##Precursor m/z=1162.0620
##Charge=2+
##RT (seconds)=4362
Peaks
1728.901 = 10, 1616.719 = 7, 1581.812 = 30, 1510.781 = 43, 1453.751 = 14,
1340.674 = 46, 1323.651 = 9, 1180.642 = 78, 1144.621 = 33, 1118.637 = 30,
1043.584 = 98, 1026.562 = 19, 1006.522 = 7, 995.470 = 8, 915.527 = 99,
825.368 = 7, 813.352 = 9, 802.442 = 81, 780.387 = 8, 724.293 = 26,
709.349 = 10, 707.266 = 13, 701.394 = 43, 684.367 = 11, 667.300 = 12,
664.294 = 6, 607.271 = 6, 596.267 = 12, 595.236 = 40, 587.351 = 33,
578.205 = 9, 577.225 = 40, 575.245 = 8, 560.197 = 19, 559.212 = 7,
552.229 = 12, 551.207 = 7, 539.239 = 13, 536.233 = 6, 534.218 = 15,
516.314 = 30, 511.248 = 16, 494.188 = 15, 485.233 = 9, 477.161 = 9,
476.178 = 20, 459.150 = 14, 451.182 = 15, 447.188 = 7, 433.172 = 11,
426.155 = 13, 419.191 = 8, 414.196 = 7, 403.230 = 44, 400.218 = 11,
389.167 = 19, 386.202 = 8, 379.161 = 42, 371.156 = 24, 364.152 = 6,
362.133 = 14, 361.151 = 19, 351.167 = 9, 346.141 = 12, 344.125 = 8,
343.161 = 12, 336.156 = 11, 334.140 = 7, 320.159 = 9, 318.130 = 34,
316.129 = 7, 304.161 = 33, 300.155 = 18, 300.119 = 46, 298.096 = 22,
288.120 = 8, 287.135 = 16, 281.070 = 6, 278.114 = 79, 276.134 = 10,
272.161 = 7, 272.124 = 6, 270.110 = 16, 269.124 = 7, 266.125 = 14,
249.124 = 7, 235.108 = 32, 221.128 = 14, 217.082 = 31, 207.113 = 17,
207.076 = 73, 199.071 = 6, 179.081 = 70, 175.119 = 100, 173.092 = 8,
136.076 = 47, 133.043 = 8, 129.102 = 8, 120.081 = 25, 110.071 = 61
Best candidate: [Carbamyl]-YATDTFAGLC[Carbamidomethyl]HQLTNALVER
Match confidence: 99%
Close rivals: nothing close
Formula: C100H155N29O33S
Precursor mass error: +1.4 ppm
Bond coverage: 19 of 19
Protein: COP9 signalosome complex subunit 3 (COPS3, Q9UNS2)
Residues: 95-114
Protein's organism: Homo sapiens
Stretches of unproven order: none
Peak identities:
110.071: imm(H)
120.081: imm(F)
133.043: imm(C(cam))
136.076: imm(Y)
173.092: internal-AT
175.119: y1
179.081: a1
199.071: internal-TD-H2O
207.076: b1
217.082: internal-TD
221.128: internal-TF-CO
249.124: internal-TF
266.125: internal-HQ
270.110: internal-ATD-H2O
276.134: internal-FAG
278.114: b2
287.135: y2-NH3
288.120: internal-ATD
298.096: internal-C[Carbamidomethyl]H
300.119: internal-TDT-H2O
304.161: y2
318.130: internal-TDT
320.159: internal-TFA
346.141: internal-DTF-H2O
351.167: a3
361.151: b3-H2O
364.152: internal-DTF
379.161: b3
386.202: y3-NH3
389.167: internal-ATDT
400.218: internal-LTNA
403.230: y3
426.155: internal-C[Carbamidomethyl]HQ
476.178: b4-H2O
494.188: b4
516.314: y4
539.239: internal-LC[Carbamidomethyl]HQ
577.225: b5-H2O
587.351: y5
595.236: b5
684.367: y6-NH3
701.394: y6
724.293: b6-H2O
802.442: y7
915.527: y8
1026.562: y9-NH3
1043.584: y9
1180.642: y10
1323.651: y11-NH3
1340.674: y11
1453.751: y12
1510.781: y13
1581.812: y14

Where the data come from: The origin of the sample is Homo sapiens. The sample: clinical group: histologically normal; time: adult; material: CD4+ T cells; extract: basic reversed-phase peptide fractionation; method: basic reversed-phase fractionation, LTQ Orbitrap Velos; fraction: 01. Digestion protease: trypsin. Fragmentation used: HCD.